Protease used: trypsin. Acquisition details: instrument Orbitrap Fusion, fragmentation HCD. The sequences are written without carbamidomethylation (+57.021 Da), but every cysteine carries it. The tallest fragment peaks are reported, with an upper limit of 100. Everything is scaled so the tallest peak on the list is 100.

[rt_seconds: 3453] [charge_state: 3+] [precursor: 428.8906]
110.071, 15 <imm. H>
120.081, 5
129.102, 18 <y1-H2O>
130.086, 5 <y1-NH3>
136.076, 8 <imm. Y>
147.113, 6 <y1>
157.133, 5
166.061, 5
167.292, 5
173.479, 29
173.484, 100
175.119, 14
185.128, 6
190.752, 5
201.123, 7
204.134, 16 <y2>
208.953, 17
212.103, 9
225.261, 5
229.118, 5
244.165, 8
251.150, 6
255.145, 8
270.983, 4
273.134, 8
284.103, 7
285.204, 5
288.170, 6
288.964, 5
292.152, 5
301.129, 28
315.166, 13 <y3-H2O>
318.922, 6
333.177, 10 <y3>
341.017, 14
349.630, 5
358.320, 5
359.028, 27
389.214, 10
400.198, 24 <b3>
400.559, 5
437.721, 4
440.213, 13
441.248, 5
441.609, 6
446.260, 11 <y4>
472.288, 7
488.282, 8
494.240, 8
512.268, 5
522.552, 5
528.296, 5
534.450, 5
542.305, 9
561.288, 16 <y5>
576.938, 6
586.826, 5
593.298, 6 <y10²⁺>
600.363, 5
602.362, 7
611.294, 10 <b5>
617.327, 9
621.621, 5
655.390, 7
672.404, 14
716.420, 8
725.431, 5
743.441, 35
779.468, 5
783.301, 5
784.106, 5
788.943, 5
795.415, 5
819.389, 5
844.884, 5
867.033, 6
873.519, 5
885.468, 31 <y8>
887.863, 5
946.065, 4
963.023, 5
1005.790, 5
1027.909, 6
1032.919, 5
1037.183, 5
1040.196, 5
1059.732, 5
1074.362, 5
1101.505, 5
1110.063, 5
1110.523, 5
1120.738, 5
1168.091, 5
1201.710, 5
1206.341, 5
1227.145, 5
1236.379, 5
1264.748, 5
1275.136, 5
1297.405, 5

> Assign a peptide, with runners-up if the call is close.
VYHPNIDLEGK, probability 99%

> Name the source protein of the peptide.
UBC core domain-containing protein (CHLRE_08g370850v5, A0A2K3DH96), residues 100 to 110.

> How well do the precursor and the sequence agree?
By calculation the m/z is 428.8909, which means an error of -0.8 ppm.

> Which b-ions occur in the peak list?
b3 and b5.

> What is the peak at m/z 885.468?
The signal at m/z 885.468 corresponds to y8, namely the last 8 residues (PNIDLEGK), charge 1+.